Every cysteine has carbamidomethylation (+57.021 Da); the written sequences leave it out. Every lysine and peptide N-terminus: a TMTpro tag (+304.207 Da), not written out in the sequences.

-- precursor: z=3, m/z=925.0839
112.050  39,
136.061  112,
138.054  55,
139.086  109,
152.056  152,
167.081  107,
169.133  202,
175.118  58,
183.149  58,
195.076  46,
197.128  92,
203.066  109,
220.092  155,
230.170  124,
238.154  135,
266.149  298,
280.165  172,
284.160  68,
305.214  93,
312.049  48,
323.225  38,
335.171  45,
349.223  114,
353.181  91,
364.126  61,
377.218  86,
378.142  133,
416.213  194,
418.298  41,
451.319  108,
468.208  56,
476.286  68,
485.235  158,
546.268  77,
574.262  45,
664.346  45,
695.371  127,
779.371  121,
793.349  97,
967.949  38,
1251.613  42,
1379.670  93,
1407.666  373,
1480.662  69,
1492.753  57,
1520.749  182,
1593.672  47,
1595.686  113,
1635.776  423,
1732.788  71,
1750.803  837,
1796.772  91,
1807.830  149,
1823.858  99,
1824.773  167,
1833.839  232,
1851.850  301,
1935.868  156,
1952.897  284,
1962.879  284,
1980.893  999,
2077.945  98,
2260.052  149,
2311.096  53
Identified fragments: y2 = 220.092, y4 = 416.213, y7 = 793.349, y14 = 1595.686, b3 = 664.346, b4 = 779.371, b9 = 1407.666, b10 = 1520.749, b11 = 1635.776, b12 = 1750.803, b13 = 1851.850, b14 = 1980.893, b15 = 2077.945, y2-NH3 = 203.066, y5-H3PO4 = 485.235, y7-H3PO4 = 695.371, b12-H2O = 1732.788, b13-H2O = 1833.839, b14-H2O = 1962.879, b17-H3PO4 = 2260.052, a9 = 1379.670, a10 = 1492.753, a13 = 1823.858, a14 = 1952.897, PV-CO internal = 169.133, PV internal = 197.128, PVS-H2O internal = 266.149, PVS internal = 284.160, S[+79.9663]PV internal = 364.126, PLS[+79.9663] internal = 378.142, PLS[+79.9663]PV internal = 574.262, intact tag = 305.214
Peptide call: TEEDRENTQIDDTEPLS[+79.9663]PVSN - 99%
Formula: C104[13C]7H179N28[15N]2O50P | Explained intensity: 71% | Cleavages seen: 12 of 20 | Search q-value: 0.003 | Observed mass: 2772.230 Da | Order not shown by the fragments: T1-E3, R5-N7, T8-Q9, L16-S17, P18-V19, S20-N21

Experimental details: The origin of the sample is Mus musculus. Recorded for this sample: material: chondrocytes; extract: phosphopeptide enriched (Fe-NTA); fraction: 07. Proteins were subjected to digestion with trypsin. Which instrument? Orbitrap Fusion Lumos.